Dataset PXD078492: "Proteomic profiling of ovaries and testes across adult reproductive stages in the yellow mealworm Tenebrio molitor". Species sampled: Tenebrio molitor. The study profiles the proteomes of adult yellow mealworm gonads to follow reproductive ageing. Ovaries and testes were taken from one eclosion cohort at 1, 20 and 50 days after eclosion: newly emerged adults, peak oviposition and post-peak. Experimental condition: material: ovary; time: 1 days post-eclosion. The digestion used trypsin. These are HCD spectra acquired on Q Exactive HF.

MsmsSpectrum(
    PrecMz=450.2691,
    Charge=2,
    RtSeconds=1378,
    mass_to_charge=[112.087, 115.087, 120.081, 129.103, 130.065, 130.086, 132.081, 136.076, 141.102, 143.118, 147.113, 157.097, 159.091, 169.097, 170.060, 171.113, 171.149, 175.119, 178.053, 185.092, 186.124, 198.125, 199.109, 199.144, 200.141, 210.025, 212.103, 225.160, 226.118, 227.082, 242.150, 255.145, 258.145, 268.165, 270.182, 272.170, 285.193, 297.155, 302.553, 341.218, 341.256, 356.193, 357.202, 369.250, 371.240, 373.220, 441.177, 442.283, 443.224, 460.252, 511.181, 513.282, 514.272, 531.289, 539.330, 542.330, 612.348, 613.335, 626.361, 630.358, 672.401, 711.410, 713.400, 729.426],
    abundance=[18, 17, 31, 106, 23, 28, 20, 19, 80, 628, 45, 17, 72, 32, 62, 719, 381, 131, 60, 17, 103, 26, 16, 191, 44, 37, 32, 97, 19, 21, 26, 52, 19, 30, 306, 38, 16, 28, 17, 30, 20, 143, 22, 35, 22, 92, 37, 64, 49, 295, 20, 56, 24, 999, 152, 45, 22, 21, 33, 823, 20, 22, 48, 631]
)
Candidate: AVVVASPTR
P(correct): 0.98
Elemental formula: C39H70N12O12; Intensity explained: 77%; Bonds covered: 6 of 8; Protein match: Oxidoreductase YrbE (GEV33_010010, A0A8J6HFN3); Residues: 112-120
Labelled peaks: 112.087 immonium R-17, 143.118 a_2, 157.097 SP-28 internal, 171.113 b_2, 171.149 VV-28 internal, 175.119 y_1, 185.092 SP internal, 199.109 PT internal, 199.144 VV internal, 258.145 VAS internal, 270.182 b_3, 341.256 a_4, 356.193 y_3-17, 369.250 b_4, 373.220 y_3, 443.224 y_4-17, 460.252 y_4, 513.282 y_5-18, 531.289 y_5, 612.348 y_6-18, 613.335 y_6-17, 630.358 y_6, 711.410 y_7-18, 729.426 y_7